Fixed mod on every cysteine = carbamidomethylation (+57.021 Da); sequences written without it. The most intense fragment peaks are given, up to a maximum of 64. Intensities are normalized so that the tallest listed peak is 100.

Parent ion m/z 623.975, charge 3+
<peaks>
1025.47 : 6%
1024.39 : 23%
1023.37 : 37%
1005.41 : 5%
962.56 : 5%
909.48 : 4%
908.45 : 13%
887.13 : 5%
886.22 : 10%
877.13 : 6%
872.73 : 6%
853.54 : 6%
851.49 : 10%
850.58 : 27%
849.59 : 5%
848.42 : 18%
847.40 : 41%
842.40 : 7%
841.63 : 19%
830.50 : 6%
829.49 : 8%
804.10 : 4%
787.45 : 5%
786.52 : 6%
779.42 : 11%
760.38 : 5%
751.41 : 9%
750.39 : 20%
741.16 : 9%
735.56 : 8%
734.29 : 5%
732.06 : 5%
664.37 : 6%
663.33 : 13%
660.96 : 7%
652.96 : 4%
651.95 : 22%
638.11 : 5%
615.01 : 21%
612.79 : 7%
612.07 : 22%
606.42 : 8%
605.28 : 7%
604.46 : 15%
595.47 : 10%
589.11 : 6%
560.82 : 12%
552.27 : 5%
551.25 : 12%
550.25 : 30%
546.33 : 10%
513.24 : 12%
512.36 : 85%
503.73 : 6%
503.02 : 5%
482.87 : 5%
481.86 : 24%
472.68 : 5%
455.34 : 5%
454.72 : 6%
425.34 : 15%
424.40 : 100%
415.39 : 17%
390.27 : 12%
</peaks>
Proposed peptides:
#1 VAQTHLEEDPSICGSVK [0.90]
Mods: only the fixed ones; Molecular formula: C78H128N22O29S; Monoisotopic mass: 1868.8938 Da; Explained intensity: 70%; Bonds covered: 10 of 16; Measured neutral mass: 1868.903 Da; Order not shown by the fragments: T4-E7, G14-K17
What each peak is:
<peaks>
1025.47 : 6% <unassigned>
1024.39 : 23% <b9 M+1>
1023.37 : 37% <b9>
1005.41 : 5% <b9-H2O>
962.56 : 5% <y9>
909.48 : 4% <b8 M+1>
908.45 : 13% <b8>
887.13 : 5% <unassigned>
886.22 : 10% <y16²⁺>
877.13 : 6% <unassigned>
872.73 : 6% <unassigned>
853.54 : 6% <unassigned>
851.49 : 10% <unassigned>
850.58 : 27% <y15²⁺>
849.59 : 5% <unassigned>
848.42 : 18% <y8 M+1>
847.40 : 41% <y8>
842.40 : 7% <unassigned>
841.63 : 19% <unassigned>
830.50 : 6% <unassigned>
829.49 : 8% <unassigned>
804.10 : 4% <unassigned>
787.45 : 5% <unassigned>
786.52 : 6% <y14²⁺>
779.42 : 11% <b7>
760.38 : 5% <unassigned>
751.41 : 9% <unassigned>
750.39 : 20% <y7>
741.16 : 9% <b13²⁺>
735.56 : 8% <unassigned>
734.29 : 5% <unassigned>
732.06 : 5% <unassigned>
664.37 : 6% <y6 M+1>
663.33 : 13% <y6>
660.96 : 7% <b12²⁺>
652.96 : 4% <unassigned>
651.95 : 22% <b12-H2O²⁺>
638.11 : 5% <unassigned>
615.01 : 21% <unassigned>
612.79 : 7% <unassigned>
612.07 : 22% <unassigned>
606.42 : 8% <unassigned>
605.28 : 7% <unassigned>
604.46 : 15% <b11²⁺>
595.47 : 10% <b11-H2O²⁺>
589.11 : 6% <unassigned>
560.82 : 12% <b10²⁺>
552.27 : 5% <unassigned>
551.25 : 12% <y5 M+1>
550.25 : 30% <y5>
546.33 : 10% <y10²⁺>
513.24 : 12% <unassigned>
512.36 : 85% <b9²⁺>
503.73 : 6% <unassigned>
503.02 : 5% <unassigned>
482.87 : 5% <unassigned>
481.86 : 24% <y9²⁺>
472.68 : 5% <unassigned>
455.34 : 5% <unassigned>
454.72 : 6% <b8²⁺>
425.34 : 15% <unassigned>
424.40 : 100% <y8²⁺>
415.39 : 17% <y8-H2O²⁺>
390.27 : 12% <y4>
</peaks>

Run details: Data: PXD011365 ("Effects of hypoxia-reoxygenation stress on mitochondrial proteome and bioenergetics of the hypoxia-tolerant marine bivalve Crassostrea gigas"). The biological material was derived from Magallana gigas. The peptides come from proteins digested with trypsin. Note that fragmentation was by CID. Fragment tolerance: 0.5 m/z.